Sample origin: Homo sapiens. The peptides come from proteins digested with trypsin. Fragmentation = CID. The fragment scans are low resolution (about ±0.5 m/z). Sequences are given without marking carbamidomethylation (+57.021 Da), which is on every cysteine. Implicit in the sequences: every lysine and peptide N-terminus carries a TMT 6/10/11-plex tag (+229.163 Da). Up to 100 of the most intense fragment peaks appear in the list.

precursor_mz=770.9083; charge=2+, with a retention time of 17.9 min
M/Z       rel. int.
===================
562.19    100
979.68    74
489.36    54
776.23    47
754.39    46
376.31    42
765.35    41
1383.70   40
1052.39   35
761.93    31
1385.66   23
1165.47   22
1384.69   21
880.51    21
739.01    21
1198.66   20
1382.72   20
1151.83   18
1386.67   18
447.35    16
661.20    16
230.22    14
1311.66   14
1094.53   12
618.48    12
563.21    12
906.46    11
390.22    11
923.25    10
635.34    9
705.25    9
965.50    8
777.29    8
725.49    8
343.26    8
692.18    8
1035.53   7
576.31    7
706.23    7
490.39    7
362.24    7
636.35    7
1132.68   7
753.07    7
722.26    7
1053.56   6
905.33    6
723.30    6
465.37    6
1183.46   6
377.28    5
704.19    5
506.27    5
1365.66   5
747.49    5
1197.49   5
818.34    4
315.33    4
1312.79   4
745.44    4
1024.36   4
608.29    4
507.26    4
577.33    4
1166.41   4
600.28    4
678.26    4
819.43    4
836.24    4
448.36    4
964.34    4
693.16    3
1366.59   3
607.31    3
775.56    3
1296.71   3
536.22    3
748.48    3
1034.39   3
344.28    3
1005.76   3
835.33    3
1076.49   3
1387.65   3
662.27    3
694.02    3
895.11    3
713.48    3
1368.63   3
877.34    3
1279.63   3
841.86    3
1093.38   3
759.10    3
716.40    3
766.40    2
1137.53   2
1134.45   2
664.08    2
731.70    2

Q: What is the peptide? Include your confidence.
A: CGDVDFEIK (very strong)

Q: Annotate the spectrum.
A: y1 = 376.31 | y2 = 489.36 | y3 = 618.48 | y4 = 765.35 | y5 = 880.51 | y6 = 979.68 | y7 = 1094.53 | y8 = 1151.83 | b1 = 390.22 | b2 = 447.35 | b3 = 562.19 | b4 = 661.20 | b5 = 776.23 | b6 = 923.25 | b7 = 1052.39 | b8 = 1165.47 | y3-18 = 600.28 | y4-18 = 747.49 | y7-18 = 1076.49 | b6-18 = 905.33 | b7-18 = 1034.39 | a1 = 362.24 | prec-18^2 = 761.93 | y1 M+1 = 377.28 | b2 M+1 = 448.36 | b3 M+1 = 563.21 | b4 M+1 = 662.27 | y4 M+1 = 766.40 | b5 M+1 = 777.29 | b7 M+1 = 1053.56 | b8 M+1 = 1166.41